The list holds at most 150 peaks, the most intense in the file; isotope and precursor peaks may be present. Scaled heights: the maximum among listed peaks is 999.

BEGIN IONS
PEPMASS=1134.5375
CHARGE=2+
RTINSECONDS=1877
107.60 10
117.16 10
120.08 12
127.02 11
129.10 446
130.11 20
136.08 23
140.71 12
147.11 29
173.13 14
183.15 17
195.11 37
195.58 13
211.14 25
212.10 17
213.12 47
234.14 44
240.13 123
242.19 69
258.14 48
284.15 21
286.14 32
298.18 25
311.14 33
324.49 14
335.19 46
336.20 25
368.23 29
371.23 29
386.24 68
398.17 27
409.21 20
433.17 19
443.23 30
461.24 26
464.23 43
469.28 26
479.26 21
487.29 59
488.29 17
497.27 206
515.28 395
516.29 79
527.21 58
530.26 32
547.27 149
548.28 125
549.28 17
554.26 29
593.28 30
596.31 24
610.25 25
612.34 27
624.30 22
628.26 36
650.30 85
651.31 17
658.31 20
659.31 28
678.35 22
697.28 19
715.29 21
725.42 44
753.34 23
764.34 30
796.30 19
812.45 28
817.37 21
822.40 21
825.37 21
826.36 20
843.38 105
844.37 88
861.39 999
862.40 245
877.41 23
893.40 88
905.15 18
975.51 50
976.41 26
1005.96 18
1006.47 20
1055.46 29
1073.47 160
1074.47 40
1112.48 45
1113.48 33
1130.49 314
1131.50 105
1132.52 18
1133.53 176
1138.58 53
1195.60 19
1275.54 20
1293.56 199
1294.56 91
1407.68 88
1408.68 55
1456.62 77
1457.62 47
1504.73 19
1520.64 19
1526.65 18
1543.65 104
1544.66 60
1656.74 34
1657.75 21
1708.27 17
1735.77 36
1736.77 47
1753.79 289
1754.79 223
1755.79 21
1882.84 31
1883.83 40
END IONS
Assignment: GSIKEPLSYYGPDPNGEETSK (secure, 99%)
Calculated mass: 2267.0594 Da; Error: +0.5 ppm; Matched intensity: 81%; Bonds covered: 18 of 20; Measured neutral mass: 2267.060 Da
Fragment matches: y1 147.11, y2 234.14, y3 335.19, y4 464.23, y5 593.28, y6 650.30, y7 764.34, y8 861.39, y9 976.41, y10 1073.47, y11 1130.49, y12 1293.56, y13 1456.62, y14 1543.65, y15 1656.74, y16 1753.79, y16++ 877.41, y17 1882.84, b3 258.14, b4 386.24, b5 515.28, b6 612.34, b7 725.42, b8 812.45, b9 975.51, b10 1138.58, b11 1195.60, b13 1407.68, b14 1504.73, y1-H2O 129.10, y8-H2O 843.38, y8-NH3 844.37, y10-H2O 1055.46, y11-H2O 1112.48, y12-H2O 1275.54, y16-H2O 1735.77, y16-NH3 1736.77, b3-H2O 240.13, b4-H2O 368.23, b5-H2O 497.27, a5 487.29, int(PL-CO) 183.15, int(PL) 211.14, int(PN) 212.10, int(IK) 242.19, int(PLS) 298.18, int(IKE) 371.23, int(PNGE) 398.17, int(YGPD) 433.17, int(PLSY) 461.24, int(PNGEE) 527.21, int(PDPNGE) 610.25, int(PLSYY) 624.30, int(PNGEET) 628.26, imm. Y 136.08, y1-H2O isotope 130.11, a5 isotope 488.29, b5 isotope 516.29, y6 isotope 651.31, y8 isotope 862.40, y10 isotope 1074.47, y11-H2O isotope 1113.48, y11 isotope 1131.50, y12 isotope 1294.56, b13 isotope 1408.68, y13 isotope 1457.62, y14 isotope 1544.66, y15 isotope 1657.75, y16 isotope 1754.79, y16 2nd isotope 1755.79

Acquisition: Species sampled: Prevotella intermedia ATCC 25611 = DSM 20706. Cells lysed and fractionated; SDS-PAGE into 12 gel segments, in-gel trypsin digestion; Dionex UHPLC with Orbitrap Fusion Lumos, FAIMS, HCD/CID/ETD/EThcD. Conditions of this sample: strain: ATCC 25611. Proteins were subjected to digestion with trypsin. Instrument of acquisition: Orbitrap Fusion Lumos.